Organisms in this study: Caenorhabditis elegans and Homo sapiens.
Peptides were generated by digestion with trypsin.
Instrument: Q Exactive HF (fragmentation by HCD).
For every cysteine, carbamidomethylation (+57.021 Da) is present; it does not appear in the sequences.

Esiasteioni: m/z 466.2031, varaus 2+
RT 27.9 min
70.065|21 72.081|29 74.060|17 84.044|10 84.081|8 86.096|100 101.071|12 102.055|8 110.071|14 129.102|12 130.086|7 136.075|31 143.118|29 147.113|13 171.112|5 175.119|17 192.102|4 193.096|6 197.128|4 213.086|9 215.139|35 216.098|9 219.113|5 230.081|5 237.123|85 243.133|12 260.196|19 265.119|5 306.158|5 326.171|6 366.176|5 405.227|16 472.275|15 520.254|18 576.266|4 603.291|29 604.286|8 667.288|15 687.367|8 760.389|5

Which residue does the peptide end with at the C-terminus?
R, that is, arginine.

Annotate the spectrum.
72.081 → immonium V
74.060 → a1
136.075 → immonium Y
175.119 → y1
237.123 → a2
265.119 → b2
306.158 → y2
405.227 → y3
520.254 → y4
603.291 → y5-CH4SO
667.288 → y5

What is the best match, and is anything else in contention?
  TYM(ox)DVMR (near certain)